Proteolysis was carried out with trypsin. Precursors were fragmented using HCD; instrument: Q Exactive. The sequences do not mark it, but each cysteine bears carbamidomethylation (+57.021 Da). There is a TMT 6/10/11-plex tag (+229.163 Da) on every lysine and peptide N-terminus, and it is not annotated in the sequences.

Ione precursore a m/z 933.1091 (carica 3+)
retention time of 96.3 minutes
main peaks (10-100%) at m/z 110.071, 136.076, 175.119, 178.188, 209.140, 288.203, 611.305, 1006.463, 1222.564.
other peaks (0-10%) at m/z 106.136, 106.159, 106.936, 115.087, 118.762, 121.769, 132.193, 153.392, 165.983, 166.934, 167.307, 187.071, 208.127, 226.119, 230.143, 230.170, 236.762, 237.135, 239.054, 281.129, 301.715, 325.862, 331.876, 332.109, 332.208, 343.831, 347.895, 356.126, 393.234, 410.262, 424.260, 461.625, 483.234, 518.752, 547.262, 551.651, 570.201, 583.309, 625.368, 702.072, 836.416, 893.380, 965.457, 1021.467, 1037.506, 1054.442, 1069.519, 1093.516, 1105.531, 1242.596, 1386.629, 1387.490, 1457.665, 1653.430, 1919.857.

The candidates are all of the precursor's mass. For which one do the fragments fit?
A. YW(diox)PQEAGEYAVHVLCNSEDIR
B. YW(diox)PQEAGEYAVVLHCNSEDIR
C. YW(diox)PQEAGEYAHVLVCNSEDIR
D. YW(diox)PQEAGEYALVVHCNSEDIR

Option A.

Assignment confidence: high
Ions assigned:
175.119 y1 +R
288.203 y2 +I
893.380 y7
1006.463 y8 +L
1105.531 y9 +V
1242.596 y10 +H
393.234 b1 +Y
611.305 b2 +W(diox)
836.416 b4 +PQ
965.457 b5 +E
1093.516 b7 +AG
1222.564 b8 +E
583.309 a2
332.109 int(SED)
110.071 immonium H
136.076 immonium Y
230.170 tag ion